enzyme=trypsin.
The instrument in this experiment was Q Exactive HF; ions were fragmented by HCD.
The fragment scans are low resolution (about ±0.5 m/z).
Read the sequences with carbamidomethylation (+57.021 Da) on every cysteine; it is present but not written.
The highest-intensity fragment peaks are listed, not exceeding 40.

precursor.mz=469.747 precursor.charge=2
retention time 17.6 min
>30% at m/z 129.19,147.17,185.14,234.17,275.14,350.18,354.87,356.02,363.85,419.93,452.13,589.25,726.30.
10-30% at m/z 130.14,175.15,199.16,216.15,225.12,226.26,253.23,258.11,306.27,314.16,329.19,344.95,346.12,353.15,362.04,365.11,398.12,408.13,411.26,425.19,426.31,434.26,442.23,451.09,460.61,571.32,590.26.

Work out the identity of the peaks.
147.17 y1 | 185.14 a2 | 216.15 y2-H2O | 234.17 y2 | 350.18 b3 | 353.15 b6(2+) | 363.85 y6(2+) | 365.11 y3 | 452.13 y4 | 460.61 prec-H2O(2+) | 589.25 y5 | 590.26 y5+i | 726.30 y6

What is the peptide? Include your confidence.
VIHHSMSK
P(correct): 98%

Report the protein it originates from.
ATP-dependent DNA helicase Q1 (RECQL, P46063), residues 386 to 393.

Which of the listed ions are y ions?
y1, y2, y3, y4, y5 and y6.

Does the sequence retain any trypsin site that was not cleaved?
There are none.

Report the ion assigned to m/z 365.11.
Peak at m/z 365.11, assigned y3: the last 3 residues (MSK), charge 1+.